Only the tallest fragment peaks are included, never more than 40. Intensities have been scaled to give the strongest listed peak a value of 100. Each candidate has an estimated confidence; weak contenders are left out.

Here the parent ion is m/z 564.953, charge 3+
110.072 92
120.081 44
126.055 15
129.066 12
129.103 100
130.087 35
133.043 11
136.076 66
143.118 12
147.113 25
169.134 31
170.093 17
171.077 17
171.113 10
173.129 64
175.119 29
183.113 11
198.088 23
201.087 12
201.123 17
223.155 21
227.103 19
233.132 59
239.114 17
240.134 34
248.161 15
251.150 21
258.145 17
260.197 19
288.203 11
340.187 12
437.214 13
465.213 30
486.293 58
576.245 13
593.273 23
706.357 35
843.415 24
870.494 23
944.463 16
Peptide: QSLGSLYTHLQGC(+57.02)TK
Est. probability: 0.99
Other candidates: none found
Molecular formula: C72H117N21O24S; Theoretical neutral mass: 1691.8301 Da; Share of listed intensity explained: 50%; Bonds covered: 7 of 14; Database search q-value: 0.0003; Species: Mus musculus; Stretches of unproven order: Q1-Y7, G12-C13
Peak annotations: 110.07 [Imm-H], 129.10 [y1-H2O+], 130.09 [y1-NH3+], 133.04 [Imm-C(cam)], 136.08 [Imm-Y], 147.11 [y1+], 198.09 [b2-H2O+], 240.13 [int SLG-H2O], 248.16 [y2+], 258.15 [int SLG], 465.21 [y4+], 576.25 [y5-NH3+], 593.27 [y5+], 706.36 [y6+], 843.42 [y7+], 944.46 [y8+]

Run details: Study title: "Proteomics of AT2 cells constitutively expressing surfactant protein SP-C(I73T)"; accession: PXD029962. The sample was prepared from Mus musculus. Experimental condition: strain: C57BL/6J; material: isolated lung alveolar type 2 cells; genotype: wild type (WT/CreERT). The peptides come from proteins digested with trypsin. The mass spectrometer used was Q Exactive HF, with HCD as the fragmentation method.